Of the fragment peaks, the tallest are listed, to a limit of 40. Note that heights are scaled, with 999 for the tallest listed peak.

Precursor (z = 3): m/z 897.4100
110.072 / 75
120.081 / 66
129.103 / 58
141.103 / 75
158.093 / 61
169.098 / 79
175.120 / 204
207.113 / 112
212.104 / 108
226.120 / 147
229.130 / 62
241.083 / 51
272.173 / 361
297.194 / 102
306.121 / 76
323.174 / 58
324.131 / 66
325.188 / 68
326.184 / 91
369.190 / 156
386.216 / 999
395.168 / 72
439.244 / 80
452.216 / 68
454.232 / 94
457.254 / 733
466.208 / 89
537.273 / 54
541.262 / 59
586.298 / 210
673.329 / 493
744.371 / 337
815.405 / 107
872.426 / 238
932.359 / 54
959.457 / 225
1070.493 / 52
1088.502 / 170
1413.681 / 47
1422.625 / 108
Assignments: 175.12 = y1 | 386.22 = y4 | 457.25 = y5 | 229.13 = y5²⁺ | 586.30 = y6 | 673.33 = y7 | 744.37 = y8 | 815.41 = y9 | 872.43 = y10 | 959.46 = y11 | 1088.50 = y12 | 158.09 = y1-NH3 | 369.19 = y4-NH3 | 1070.49 = y12-H2O | 207.11 = a2 | 141.10 = PA-CO internal | 169.10 = PA internal | 212.10 = PGG internal | 226.12 = PAG internal | 325.19 = PAGV internal | 454.23 = PAGVE internal | 541.26 = PAGVES internal | 120.08 = immonium F
Best hit: SFEGAEEEAVQTPAGVESGAASEAPGGR
Conf.: 90%
Formula: C111H172N32O46 | Monoisotopic mass: 2689.2103 Da | Precursor error: -0.8 ppm | Intensity explained: 76% | Cleavages seen: 10 of 27 | Protein's organism: Homo sapiens | Neutral mass: 2689.208 Da

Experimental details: The analysed material came from Homo sapiens. Peptide fragmentation: HCD.